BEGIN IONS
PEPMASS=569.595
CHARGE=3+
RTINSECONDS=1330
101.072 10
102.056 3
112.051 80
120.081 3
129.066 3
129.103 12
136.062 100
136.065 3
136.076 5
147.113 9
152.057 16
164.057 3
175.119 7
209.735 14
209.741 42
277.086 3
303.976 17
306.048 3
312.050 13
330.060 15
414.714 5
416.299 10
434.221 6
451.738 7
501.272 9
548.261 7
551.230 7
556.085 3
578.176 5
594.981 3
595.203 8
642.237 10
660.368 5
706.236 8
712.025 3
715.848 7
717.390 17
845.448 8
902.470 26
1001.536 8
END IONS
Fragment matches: 101.07 imm(Q) | 102.06 imm(E) | 129.10 y1-H2O | 147.11 y1 | 277.09 b2 | 414.71 y7-NH3++ | 416.30 y3 | 451.74 y8++ | 501.27 y9++ | 548.26 parent-CH4SO+++ | 578.18 b5 | 642.24 b6-CH4SO | 660.37 y5 | 706.24 b6 | 715.85 y13++ | 717.39 y6 | 845.45 y7 | 902.47 y8 | 1001.54 y9
Plausible peptides:
#1 M(ox)EDDAQVGQGEDLRK (near certain, 99%)
Modified residues: oxidation on M1
Elemental formula: C67H111N21O29S
Theoretical neutral mass: 1705.7577 Da
Bond coverage: 9 of 14
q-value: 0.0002
Protein: Hdc homolog, cell cycle regulator (Heca, Q3V1N5)
Residues: 369-383
Measured neutral mass: 1705.763 Da
Residues the ladder does not order: M1-E2, D3-A5, E11-D12, L13-R14

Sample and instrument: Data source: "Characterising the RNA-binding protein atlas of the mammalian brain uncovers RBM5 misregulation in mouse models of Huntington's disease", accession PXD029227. The biological source of the sample is Mus musculus. Experimental condition: material: brain hemisphere dissociated cells; genotype: wild type (R6/2 littermate); treatment: UV cross-linked (254 nm); extract: oligo(dT) pull-down of RNA-bound peptides; method: Q Exactive HF, C18 nanoLC, DDA. Digestion protease: trypsin. The experiment used HCD for fragmentation.